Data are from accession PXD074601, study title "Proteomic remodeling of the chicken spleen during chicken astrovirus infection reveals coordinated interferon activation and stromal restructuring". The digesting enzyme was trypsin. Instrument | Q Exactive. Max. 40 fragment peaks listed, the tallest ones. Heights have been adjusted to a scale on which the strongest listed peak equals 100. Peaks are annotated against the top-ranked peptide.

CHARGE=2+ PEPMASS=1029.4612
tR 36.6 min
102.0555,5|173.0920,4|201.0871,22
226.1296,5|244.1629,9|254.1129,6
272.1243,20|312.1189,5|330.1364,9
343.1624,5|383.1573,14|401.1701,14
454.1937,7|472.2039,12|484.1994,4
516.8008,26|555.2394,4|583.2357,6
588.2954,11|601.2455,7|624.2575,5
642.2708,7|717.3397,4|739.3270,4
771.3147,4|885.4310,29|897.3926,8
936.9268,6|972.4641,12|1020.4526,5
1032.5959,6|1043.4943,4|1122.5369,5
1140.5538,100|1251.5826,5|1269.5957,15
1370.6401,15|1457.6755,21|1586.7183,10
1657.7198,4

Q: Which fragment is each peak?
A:
102.0555,a1
173.0920,a2
201.0871,b2
244.1629,y2
254.1129,b3-H2O
272.1243,b3
343.1624,int AAEA
383.1573,b4-H2O
401.1701,b4
454.1937,b5-H2O
472.2039,b5
555.2394,int PAEGEA
583.2357,b6-H2O
588.2954,y6
601.2455,b6
717.3397,y7
771.3147,b8-H2O
885.4310,y9
972.4641,y10
1020.4526,parent-H2O^2
1043.4943,y11
1122.5369,y12-H2O
1140.5538,y12
1251.5826,y13-H2O
1269.5957,y13
1370.6401,y14
1457.6755,y15
1586.7183,y16

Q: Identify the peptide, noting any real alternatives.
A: EAAEAESTEPASPAEGEASPK - almost certain, 99%